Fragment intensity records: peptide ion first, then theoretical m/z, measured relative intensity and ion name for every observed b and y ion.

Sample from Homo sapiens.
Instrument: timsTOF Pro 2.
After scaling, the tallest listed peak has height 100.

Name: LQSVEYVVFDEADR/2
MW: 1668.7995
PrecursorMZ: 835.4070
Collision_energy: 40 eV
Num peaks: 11
290.146 100 y(2)
490.226 84 y(4)
557.293 93 b(5)
605.253 64 y(5)
720.356 71 b(6)
752.321 76 y(6)
851.389 74 y(7)
950.458 56 y(8)
1113.521 38 y(9)
1242.564 34 y(10)
1428.664 42 y(12)

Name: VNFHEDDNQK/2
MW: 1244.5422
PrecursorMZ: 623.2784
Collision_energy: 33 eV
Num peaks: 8
504.241 100 y(4)
619.268 88 y(5)
748.311 92 y(6)
857.342 44 b(7)
885.370 83 y(7)
971.385 79 b(8)
1032.438 61 y(8)
1146.481 43 y(9)

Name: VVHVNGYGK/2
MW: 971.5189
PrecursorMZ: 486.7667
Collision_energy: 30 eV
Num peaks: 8
204.134 100 y(2)
336.203 39 b(3)
424.219 90 y(4)
538.262 70 y(5)
606.336 43 b(6)
637.330 84 y(6)
774.389 74 y(7)
873.458 38 y(8)

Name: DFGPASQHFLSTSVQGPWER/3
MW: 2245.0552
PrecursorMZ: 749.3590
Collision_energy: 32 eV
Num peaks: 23
263.103 62 b(2)
320.124 27 b(3)
490.241 33 y(3)
494.220 65 b(9) 2+
530.265 93 y(9) 2+
550.762 82 b(10) 2+
587.294 67 y(4)
594.278 46 b(11) 2+
644.315 100 y(5)
772.374 63 y(6)
772.386 47 y(13) 2+
801.881 54 b(15) 2+
871.442 41 y(7)
879.932 48 y(15) 2+
915.450 63 y(16) 2+
958.474 23 y(8)
963.977 93 y(17) 2+
992.487 74 y(18) 2+
1059.522 43 y(9)
1100.516 30 b(10)
1146.554 27 y(10)
1187.548 56 b(11)
1259.638 7 y(11)

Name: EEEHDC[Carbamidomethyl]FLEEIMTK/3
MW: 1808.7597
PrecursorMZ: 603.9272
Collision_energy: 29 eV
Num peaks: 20
379.201 22 y(3)
400.629 32 b(6) 2+
474.164 40 b(7) 2+
492.285 50 y(4)
505.765 35 y(8) 2+
525.194 7 b(4)
621.328 61 y(5)
640.221 34 b(5)
659.748 36 b(10) 2+
711.823 18 y(11) 2+
750.370 100 y(6)
776.345 24 y(12) 2+
800.252 44 b(6)
840.866 25 y(13) 2+
863.454 48 y(7)
947.320 20 b(7)
1010.523 21 y(8)
1060.404 32 b(8)
1189.447 15 b(9)
1318.489 18 b(10)

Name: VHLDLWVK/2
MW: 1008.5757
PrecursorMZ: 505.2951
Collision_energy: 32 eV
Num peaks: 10
237.135 64 b(2)
350.219 58 b(3)
432.261 52 y(3)
465.246 36 b(4)
545.345 42 y(4)
578.330 100 b(5)
660.372 49 y(5)
764.409 45 b(6)
773.456 86 y(6)
910.515 19 y(7)

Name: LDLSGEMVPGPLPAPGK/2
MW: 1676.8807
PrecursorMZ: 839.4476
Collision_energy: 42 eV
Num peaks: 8
372.224 44 y(4)
469.277 100 y(5)
615.298 71 b(6)
736.435 31 y(8)
746.339 87 b(7)
833.488 67 y(9)
932.556 42 y(10)
1249.661 30 y(13)

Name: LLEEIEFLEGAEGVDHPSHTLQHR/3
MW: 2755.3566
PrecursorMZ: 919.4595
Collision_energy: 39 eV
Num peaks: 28
312.178 49 y(2)
440.236 52 y(3)
485.261 31 b(4)
553.320 35 y(4)
556.789 34 y(9) 2+
598.345 23 b(5)
614.302 44 y(10) 2+
692.347 30 y(12) 2+
727.387 48 b(6)
756.869 100 y(13) 2+
791.427 25 y(6)
792.387 24 y(14) 2+
820.898 38 y(15) 2+
874.456 6 b(7)
878.459 23 y(7)
885.419 32 y(16) 2+
941.961 54 y(17) 2+
975.512 30 y(8)
987.540 19 b(8)
1015.496 42 y(18) 2+
1080.017 44 y(19) 2+
1112.571 24 y(9)
1116.582 33 b(9)
1136.559 67 y(20) 2+
1201.080 27 y(21) 2+
1227.598 16 y(10)
1265.601 31 y(22) 2+
1322.144 15 y(23) 2+

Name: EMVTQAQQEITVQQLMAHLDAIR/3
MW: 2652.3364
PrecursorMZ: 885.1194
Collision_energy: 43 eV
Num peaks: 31
175.119 51 y(1)
261.090 96 b(2)
359.240 67 y(3)
360.159 59 b(3)
362.709 61 y(6) 2+
461.206 45 b(4)
474.267 92 y(4)
584.319 95 y(10) 2+
587.351 43 y(5)
589.265 25 b(5)
648.348 52 y(11) 2+
660.302 34 b(6)
724.410 41 y(6)
748.406 52 y(13) 2+
795.447 84 y(7)
804.948 45 y(14) 2+
869.469 60 y(15) 2+
916.419 32 b(8)
926.488 48 y(8)
933.499 43 y(16) 2+
997.528 60 y(17) 2+
1033.047 50 y(18) 2+
1039.572 29 y(9)
1097.076 30 y(19) 2+
1147.600 61 y(20) 2+
1167.630 30 y(10)
1197.134 55 y(21) 2+
1262.654 28 y(22) 2+
1295.689 100 y(11)
1495.805 23 y(13)
1608.889 40 y(14)

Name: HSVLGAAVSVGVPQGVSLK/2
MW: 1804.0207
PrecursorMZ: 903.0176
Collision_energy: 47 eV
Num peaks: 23
260.197 54 y(2)
324.167 55 b(3)
347.229 35 y(3)
437.251 29 b(4)
503.319 39 y(5)
565.309 36 b(6)
631.377 53 y(6)
636.346 61 b(7)
728.430 100 y(7)
735.415 35 b(8)
822.447 47 b(9)
827.499 33 y(8)
884.520 54 y(9)
921.515 29 b(10)
978.537 22 b(11)
983.588 19 y(10)
1070.620 34 y(11)
1077.605 19 b(12)
1169.689 22 y(12)
1240.726 43 y(13)
1311.763 21 y(14)
1368.785 17 y(15)
1481.869 4 y(16)